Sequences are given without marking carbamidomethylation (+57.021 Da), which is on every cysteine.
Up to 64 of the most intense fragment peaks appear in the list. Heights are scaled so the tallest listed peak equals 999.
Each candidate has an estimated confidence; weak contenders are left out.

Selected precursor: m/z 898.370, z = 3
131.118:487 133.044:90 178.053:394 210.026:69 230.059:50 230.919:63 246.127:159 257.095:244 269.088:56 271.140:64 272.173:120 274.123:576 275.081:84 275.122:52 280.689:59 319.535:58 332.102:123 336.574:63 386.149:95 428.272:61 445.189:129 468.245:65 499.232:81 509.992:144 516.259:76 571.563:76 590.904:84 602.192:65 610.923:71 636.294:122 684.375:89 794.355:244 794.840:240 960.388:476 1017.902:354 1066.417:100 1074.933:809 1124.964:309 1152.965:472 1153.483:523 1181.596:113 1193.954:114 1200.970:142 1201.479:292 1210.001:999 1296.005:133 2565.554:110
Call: LCNGVNDCGDNSDESPQQNCRPR as its M+1 isotope
Certainty: good
Monoisotopic mass: 2691.0820 Da; Protein match: Low-density lipoprotein receptor-related protein 4 (LRP4, O75096); Protein positions: 330-352; Precursor neutral mass: 2692.088 Da (M+1 peak); Residues the ladder does not order: L1-C2, C8-D10, N11-D13, E14-C20, P22-R23
Fragment ions: 133.044 [immonium C(cam)]; 246.127 [a2+]; 271.140 [internal NGV]; 272.173 [y2+]; 274.123 [b2+]; 275.081 [internal CN]; 332.102 [internal CNG]; 428.272 [y3+]; 445.189 [b4+]; 636.294 [y10++]; 794.355 [y13++]; 960.388 [y16++]; 1017.902 [y17++]; 1066.417 [y18-NH3++]; 1074.933 [y18++]; 1152.965 [y20++]; 1200.970 [y21-H2O++]; 1201.479 [y21-NH3++]; 1210.001 [y21++]

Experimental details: The analysed material came from Homo sapiens. Enzyme: trypsin. Fragmentation | HCD.